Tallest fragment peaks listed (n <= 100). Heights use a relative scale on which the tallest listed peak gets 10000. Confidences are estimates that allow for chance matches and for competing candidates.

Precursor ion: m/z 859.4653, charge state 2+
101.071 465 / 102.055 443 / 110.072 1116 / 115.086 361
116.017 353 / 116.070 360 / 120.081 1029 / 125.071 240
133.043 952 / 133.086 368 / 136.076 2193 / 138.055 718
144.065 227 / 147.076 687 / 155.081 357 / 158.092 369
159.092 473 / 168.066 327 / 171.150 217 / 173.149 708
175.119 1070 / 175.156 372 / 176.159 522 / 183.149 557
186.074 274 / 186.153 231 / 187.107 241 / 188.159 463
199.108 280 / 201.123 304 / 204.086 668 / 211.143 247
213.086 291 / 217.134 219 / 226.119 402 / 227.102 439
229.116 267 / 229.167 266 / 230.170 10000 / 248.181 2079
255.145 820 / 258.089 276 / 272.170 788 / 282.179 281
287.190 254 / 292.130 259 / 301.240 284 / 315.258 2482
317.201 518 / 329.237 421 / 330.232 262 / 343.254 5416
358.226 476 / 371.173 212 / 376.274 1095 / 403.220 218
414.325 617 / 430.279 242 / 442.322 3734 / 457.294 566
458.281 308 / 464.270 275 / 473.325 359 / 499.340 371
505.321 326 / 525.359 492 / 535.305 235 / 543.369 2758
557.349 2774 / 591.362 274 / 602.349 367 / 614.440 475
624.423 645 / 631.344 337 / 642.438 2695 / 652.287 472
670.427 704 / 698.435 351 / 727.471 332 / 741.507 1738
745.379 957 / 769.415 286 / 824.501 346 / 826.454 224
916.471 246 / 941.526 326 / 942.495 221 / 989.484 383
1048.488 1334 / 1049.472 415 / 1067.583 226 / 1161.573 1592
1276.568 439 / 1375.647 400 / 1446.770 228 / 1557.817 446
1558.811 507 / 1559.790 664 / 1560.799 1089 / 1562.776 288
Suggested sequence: (tmt)-LVDLPGLEGC(cam)YPR
Assignment confidence: very high
Could also be: none close
Mods: a TMT 6/10/11-plex tag on the N-terminus and carbamidomethylation on C10
Calculated monoisotopic mass: 1716.9072 Da
Mass error: +5.2 ppm
Intensity explained: 50%
Bonds covered: 8 of 12
Source protein: VWFD domain-containing protein (A0A3Q2HF40)
Taxon: Equus caballus
Peptide ends: one end was not made by the enzyme
Stretches of unproven order: P5-G6, L7-E8, G9-Y11
Fragment matches: 175.119: y1 | 272.170: y2 | 652.287: y5 | 1048.488: y9 | 1161.573: y10 | 343.254: b1 | 442.322: b2 | 557.349: b3 | 670.427: b4 | 824.501: b6 | 158.092: y1-NH3 | 255.145: y2-NH3 | 315.258: a1 | 414.325: a2 | 642.438: a4 | 102.055: E immonium | 133.043: C(cam) immonium | 136.076: Y immonium | 230.170: tag ion

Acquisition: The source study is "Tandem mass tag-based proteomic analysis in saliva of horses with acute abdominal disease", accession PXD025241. Source organism: Equus caballus. Sample conditions: material: saliva; mixed conditions: acute abdominal disease and healthy horses with pooled internal standard. The proteins had been digested by trypsin. The measurements were made on Q Exactive Plus.